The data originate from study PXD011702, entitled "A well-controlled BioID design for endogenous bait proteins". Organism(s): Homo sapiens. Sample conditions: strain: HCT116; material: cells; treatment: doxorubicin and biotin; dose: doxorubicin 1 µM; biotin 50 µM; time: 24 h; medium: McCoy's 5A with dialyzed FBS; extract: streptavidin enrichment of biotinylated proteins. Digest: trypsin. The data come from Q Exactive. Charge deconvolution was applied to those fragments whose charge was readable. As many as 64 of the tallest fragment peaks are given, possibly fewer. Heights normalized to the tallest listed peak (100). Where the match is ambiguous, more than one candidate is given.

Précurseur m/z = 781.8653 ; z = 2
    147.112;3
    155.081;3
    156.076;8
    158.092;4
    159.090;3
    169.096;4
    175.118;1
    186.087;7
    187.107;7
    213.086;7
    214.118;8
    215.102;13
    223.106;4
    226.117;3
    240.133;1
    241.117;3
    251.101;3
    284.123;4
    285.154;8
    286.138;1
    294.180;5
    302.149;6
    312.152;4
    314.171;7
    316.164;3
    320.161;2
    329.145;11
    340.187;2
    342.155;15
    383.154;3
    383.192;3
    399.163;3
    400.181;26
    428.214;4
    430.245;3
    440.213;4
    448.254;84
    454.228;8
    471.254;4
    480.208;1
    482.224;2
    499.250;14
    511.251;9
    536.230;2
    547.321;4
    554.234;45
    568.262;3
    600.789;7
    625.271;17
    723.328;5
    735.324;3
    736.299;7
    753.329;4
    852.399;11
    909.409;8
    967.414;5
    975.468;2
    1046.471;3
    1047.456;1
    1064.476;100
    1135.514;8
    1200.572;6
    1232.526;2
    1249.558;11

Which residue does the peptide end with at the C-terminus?
Histidine, written H.

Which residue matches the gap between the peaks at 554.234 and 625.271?
The separation is 71.037, consistent with alanine (A) at residue mass 71.037.

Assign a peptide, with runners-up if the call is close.
VDVNAPDVQAPDWH
Confidence: 99%
Next best: none close

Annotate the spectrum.
y9: 1064.476
y4: 554.234
int. DVNA: 400.181
y5: 625.271
y2: 342.155
b5: 499.250
b2: 215.102
y11: 1249.558
int. DVN: 329.145
y7: 852.399
int. PDVQA: 511.251
y1: 156.076
y10: 1135.514
int. VNA: 285.154
int. VN: 214.118
b3: 314.171
y6-NH3: 736.299
a2: 187.107
int. PD: 213.086
int. NA: 186.087
y13-H2O^2+: 723.328
int. PDV: 312.152
int. PDVQ: 440.213
y6: 753.329
b4: 428.214
int. AP: 169.096
a5: 471.254
int. NA-CO: 158.092
int. APD: 284.123
y6-H2O: 735.324
int. PDW: 399.163
y10^2+: 568.262
y9-H2O: 1046.471
imm. W: 159.090
int. APDV: 383.192
y11-NH3: 1232.526
b5-NH3: 482.224
y9-NH3: 1047.456